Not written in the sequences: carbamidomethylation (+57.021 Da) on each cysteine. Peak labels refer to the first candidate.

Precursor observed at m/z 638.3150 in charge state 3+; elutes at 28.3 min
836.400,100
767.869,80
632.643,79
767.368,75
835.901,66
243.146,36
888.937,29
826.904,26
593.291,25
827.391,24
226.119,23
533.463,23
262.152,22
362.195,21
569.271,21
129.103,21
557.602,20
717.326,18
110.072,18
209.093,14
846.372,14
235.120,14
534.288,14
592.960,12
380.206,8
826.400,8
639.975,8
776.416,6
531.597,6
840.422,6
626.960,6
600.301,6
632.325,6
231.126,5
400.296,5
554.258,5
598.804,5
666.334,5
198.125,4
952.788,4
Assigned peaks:
110.072	Imm-H
226.119	b2-NH3
235.120	internal HP
243.146	b2
262.152	y2
362.195	b3-H2O
380.206	b3
534.288	b9(2+)
554.258	y4
557.602	y13(3+)
569.271	y8(2+)
598.804	b10(2+)
600.301	y14(3+)
632.643	parent-NH3(3+)
717.326	y5
767.368	y12(2+)
767.869	y12(2+) 13C
776.416	b7
826.400	b13(2+)
826.904	y13-H2O(2+)
827.391	y13-NH3(2+)
835.901	y13(2+)
836.400	y13(2+) 13C
846.372	y6
Proposed sequence: NKHPVAEYKEYYESR [99%]
Modifications: none | Elemental formula: C86H125N23O27 | Calculated monoisotopic mass: 1911.9115 Da | Mass error: +6.1 ppm | Intensity explained: 80% | Cleavages seen: 8 of 14 | Protein: Procollagen galactosyltransferase 2 (COLGALT2, Q8IYK4) | Location: 531-545 | Measured neutral mass: 1911.923 Da | Residues the ladder does not order: P4-E7, Y8-K9, Y12-E13, S14-R15

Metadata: Sample source (organism): Homo sapiens. Dissociation method: HCD.